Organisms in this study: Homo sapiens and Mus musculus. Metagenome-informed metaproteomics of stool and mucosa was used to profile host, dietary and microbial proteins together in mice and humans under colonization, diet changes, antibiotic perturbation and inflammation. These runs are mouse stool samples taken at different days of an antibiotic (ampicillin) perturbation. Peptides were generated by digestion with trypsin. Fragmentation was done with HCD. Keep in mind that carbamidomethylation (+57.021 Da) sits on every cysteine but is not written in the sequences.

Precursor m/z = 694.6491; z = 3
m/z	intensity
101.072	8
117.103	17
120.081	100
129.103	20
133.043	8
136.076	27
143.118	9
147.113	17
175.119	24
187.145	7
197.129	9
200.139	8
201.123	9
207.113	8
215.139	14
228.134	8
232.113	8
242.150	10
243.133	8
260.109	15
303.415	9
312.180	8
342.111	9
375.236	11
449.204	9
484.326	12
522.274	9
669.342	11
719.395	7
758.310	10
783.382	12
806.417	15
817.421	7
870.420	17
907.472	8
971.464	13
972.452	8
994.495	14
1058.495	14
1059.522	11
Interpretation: VCDGSLGSFTSTSNFM(ox)SIR [very high]
Mods: oxidation on M16
Precursor error: +2.9 ppm
Explained intensity: 53%
Cleavages seen: 9 of 18
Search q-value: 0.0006
Source protein: Scavenger receptor cysteine-rich domain-containing protein DMBT1 (Dmbt1, Q60997)
Species: Mus musculus
Precursor neutral mass: 2080.925 Da
Peaks accounted for: 120.081: immonium F | 175.119: y1 | 870.420: y7 | 806.417: y7-CH4SO | 260.109: b2 | 1058.495: y9 | 994.495: y9-CH4SO | 971.464: y8 | 783.382: y6 | 669.342: y5 | 375.236: y3 | 758.310: b8-H2O | 522.274: y4 | 201.123: int(SL) | 232.113: a2 | 133.043: immonium C(cam)